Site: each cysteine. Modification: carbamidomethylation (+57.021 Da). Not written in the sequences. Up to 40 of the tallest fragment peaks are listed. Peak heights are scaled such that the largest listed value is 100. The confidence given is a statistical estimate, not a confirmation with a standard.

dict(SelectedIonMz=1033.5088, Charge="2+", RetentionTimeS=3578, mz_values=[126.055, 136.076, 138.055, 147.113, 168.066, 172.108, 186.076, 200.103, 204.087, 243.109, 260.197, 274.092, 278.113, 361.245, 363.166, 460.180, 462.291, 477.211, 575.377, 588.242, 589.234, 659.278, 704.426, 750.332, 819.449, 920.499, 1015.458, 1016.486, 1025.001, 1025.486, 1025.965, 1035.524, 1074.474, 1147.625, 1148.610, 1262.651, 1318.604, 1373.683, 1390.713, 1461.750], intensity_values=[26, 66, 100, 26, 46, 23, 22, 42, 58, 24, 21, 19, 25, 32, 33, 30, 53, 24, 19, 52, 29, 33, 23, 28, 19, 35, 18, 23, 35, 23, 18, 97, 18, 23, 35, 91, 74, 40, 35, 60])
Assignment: QAYNQAQNIN(+0.98)TDEITTLK - 95%
Mods: deamidation on N10
Precursor mass error: +3.2 ppm
Intensity explained: 65%
Cleavages seen: 16 of 17
Neutral mass: 2065.003 Da
Order not shown by the fragments: Q1-A2
Ion assignments:
136.076 immonium Y
147.113 y_1
172.108 a_2
200.103 b_2
243.109 internal NQ
260.197 y_2
278.113 internal YN
361.245 y_3
363.166 b_3
460.180 b_4-NH3
462.291 y_4
477.211 b_4
575.377 y_5
588.242 b_5-NH3
659.278 b_6-NH3
704.426 y_6
819.449 y_7
920.499 y_8
1025.001 p-NH3^2
1035.524 y_9
1148.610 y_10
1262.651 y_11
1373.683 y_12-NH3
1390.713 y_12
1461.750 y_13

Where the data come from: This one is from Dicentrarchus labrax. Enzyme: trypsin. The mass spectrometer used for acquisition was Orbitrap Exploris 480.